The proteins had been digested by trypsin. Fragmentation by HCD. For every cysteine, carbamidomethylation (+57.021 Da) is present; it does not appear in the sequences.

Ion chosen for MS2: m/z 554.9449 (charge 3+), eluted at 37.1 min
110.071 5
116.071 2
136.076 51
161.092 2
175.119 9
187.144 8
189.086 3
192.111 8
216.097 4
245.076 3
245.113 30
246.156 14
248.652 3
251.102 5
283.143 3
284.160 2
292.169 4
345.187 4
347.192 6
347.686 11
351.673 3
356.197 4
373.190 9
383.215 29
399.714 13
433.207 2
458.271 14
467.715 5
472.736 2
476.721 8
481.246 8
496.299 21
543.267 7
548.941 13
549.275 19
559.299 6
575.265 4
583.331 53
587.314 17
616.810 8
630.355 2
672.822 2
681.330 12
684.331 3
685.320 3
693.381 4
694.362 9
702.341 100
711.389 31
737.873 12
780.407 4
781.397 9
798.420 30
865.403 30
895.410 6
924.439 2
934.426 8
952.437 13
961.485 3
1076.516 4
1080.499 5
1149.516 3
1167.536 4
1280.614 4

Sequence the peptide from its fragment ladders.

Converting the precursor at m/z 554.9449 (3+) to neutral mass gives 1661.813 Da.

The y ions, taken from the C-terminus, build up from water plus a proton (19.018):
y1 175.119: +156.101 = R
y2 246.156: +71.037 = A
y3 383.215: +137.059 = H
y4 496.299: +113.084 = L/I
y5 583.331: +87.032 = S
y6 711.389: +128.058 = Q
y7 798.420: +87.031 = S
y8 961.485: +163.065 = Y
y9 1076.516: +115.031 = D
Whole peptide (MH+) minus the last y ion: 586.30 = a stretch that the mass alone does not identify

b ladder (N-terminus first), start = proton (1.007):
b? 345.187: +344.180 = a stretch that the mass alone does not identify
b? 458.271: +113.084 = L/I
b? 587.314: +129.043 = E
b? 702.341: +115.027 = D
b? 865.403: +163.062 = Y
b? 952.437: +87.034 = S
b? 1080.499: +128.062 = Q
b? 1167.536: +87.037 = S
b? 1280.614: +113.078 = L/I
Step from the final b ion to the whole peptide (MH+ - H2O): 364.20 = a stretch that the mass alone does not identify

These steps get as far as [344.180 Da]LEDYSQSLHAR, leaving the gaps open. Any L could be I.

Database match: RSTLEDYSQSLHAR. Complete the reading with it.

344.180 Da is RST, whose residues add up to 344.181.
Its calculated mass is 1661.812 Da, and the precursor gives 1661.813.

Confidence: high, 99%
Assignments: 110.071 [immonium H], 136.076 [immonium Y], 161.092 [ST-CO internal], 175.119 [y1], 189.086 [ST internal], 192.111 [y3++], 216.097 [SQ internal], 245.076 [ED internal], 246.156 [y2], 248.652 [y4++], 251.102 [YS internal], 292.169 [y5++], 345.187 [b3], 347.192 [y6-H2O++], 347.686 [y6-NH3++], 351.673 [b6++], 356.197 [y6++], 383.215 [y3], 399.714 [y7++], 433.207 [b7++], 458.271 [b4], 467.715 [b8-H2O++], 472.736 [y8-NH3++], 476.721 [b8++], 481.246 [y8++], 496.299 [y4], 548.941 [precursor-H2O+++], 549.275 [precursor-H2O+++ 13C], 575.265 [b10-H2O++], 583.331 [y5], 587.314 [b5], 684.331 [b6-H2O], 685.320 [b6-NH3], 693.381 [y6-H2O], 694.362 [y6-NH3], 702.341 [b6], 711.389 [y6], 780.407 [y7-H2O], 781.397 [y7-NH3], 798.420 [y7], 865.403 [b7], 924.439 [a8], 934.426 [b8-H2O], 952.437 [b8], 961.485 [y8], 1076.516 [y9], 1080.499 [b9], 1149.516 [b10-H2O], 1167.536 [b10], 1280.614 [b11]